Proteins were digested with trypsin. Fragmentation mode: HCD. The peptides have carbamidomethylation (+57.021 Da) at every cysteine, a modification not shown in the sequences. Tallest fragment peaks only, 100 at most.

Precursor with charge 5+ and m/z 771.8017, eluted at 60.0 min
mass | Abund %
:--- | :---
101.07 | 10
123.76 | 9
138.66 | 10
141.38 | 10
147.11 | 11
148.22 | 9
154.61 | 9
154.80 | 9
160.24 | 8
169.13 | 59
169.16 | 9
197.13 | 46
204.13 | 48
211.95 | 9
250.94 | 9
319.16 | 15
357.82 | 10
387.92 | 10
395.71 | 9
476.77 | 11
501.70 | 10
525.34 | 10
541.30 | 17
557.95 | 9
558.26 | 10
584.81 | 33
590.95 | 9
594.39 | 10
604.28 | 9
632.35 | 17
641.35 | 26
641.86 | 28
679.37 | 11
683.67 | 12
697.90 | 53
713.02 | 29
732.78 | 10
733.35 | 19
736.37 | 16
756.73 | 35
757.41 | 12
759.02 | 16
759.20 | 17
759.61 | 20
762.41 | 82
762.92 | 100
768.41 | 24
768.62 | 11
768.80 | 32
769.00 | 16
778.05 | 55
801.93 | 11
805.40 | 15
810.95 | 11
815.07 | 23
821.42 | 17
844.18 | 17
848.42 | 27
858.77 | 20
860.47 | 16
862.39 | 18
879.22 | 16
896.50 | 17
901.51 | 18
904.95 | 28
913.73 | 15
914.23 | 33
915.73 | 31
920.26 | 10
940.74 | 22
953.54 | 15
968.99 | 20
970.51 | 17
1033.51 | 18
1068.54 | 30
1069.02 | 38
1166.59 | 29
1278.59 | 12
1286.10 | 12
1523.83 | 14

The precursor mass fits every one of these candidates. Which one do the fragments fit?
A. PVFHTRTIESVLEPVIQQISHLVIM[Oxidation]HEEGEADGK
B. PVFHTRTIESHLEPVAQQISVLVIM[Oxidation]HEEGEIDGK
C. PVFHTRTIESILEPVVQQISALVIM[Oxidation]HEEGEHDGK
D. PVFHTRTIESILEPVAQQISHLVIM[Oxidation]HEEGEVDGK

Answer: D
b and y ions matched to peaks: 7 for A, 8 for B, 17 for C and 24 for D.

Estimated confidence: very strong, 99%
Ion assignments: [(101.07, "Q immonium"), (147.11, "y1"), (169.13, "a2"), (197.13, "b2"), (204.13, "y2"), (319.16, "y3"), (476.77, "b8^2"), (541.30, "b9^2"), (584.81, "b10^2"), (604.28, "y6"), (632.35, "b11-H2O^2"), (641.35, "b11^2"), (641.86, "b11^2+i"), (697.90, "b12^2"), (733.35, "y7"), (736.37, "y13^2"), (762.41, "b13^2"), (762.92, "b13^2+i"), (768.41, "precursor-NH3^5"), (778.05, "y21^3"), (801.93, "b14-H2O^2"), (810.95, "b14^2"), (848.42, "y15^2"), (858.77, "y23^3"), (860.47, "b15^2"), (862.39, "y8"), (904.95, "y16^2"), (968.99, "y17^2"), (1068.54, "y19^2"), (1166.59, "y21^2"), (1523.83, "b13")]